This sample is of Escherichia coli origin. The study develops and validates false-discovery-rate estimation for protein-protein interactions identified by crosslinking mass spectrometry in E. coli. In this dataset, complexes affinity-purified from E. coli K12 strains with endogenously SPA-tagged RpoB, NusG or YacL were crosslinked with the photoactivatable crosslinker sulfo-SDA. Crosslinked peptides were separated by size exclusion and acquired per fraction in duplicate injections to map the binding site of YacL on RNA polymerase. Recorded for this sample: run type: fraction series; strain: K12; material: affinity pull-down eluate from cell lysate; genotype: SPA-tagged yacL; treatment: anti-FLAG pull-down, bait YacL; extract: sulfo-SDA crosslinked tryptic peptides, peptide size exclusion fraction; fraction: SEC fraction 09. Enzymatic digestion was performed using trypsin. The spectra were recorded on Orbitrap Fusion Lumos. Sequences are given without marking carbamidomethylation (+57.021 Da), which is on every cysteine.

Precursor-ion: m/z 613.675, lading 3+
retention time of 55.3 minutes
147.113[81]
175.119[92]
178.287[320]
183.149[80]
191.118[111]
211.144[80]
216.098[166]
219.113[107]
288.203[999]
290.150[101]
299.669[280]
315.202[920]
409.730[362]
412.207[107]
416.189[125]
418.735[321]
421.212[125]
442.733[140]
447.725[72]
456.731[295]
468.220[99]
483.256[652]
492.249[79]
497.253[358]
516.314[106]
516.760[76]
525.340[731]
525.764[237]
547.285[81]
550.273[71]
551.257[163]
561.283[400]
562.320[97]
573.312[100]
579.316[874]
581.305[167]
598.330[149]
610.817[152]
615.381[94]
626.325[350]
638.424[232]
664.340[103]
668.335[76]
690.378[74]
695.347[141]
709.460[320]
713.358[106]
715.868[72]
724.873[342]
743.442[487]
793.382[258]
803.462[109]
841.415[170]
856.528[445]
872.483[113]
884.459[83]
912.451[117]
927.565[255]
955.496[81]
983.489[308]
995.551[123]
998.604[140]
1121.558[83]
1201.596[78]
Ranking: {"SGRDPISQAAFALPLPAK": "high, 99%"}
Modified residues: none
Formula: C83H135N23O24
Theoretical neutral mass: 1838.0050 Da
Cleavages seen: 11 of 17
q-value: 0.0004
Protein: Periplasmic chaperone PpiD (ppiD, P0ADY1)
Position in protein: 535-552
Taxon: Escherichia coli
Observed mass: 1838.003 Da
Residues whose order the peaks leave open: S1-D4, P5-I6, P14-L15, P16-A17
Explained peaks: 147.113 -> y1; 290.150 -> internal-AAF; 315.202 -> y3; 412.207 -> b8-H2O^2+; 416.189 -> b4; 421.212 -> b8^2+; 447.725 -> b9-H2O^2+; 456.731 -> b9^2+; 492.249 -> b10^2+; 525.340 -> y5; 598.330 -> a6; 626.325 -> b6; 638.424 -> y6; 695.347 -> b7-H2O; 709.460 -> y7; 713.358 -> b7; 841.415 -> b8; 856.528 -> y8; 884.459 -> a9; 912.451 -> b9; 927.565 -> y9; 955.496 -> a10; 983.489 -> b10; 998.604 -> y10; 1201.596 -> b12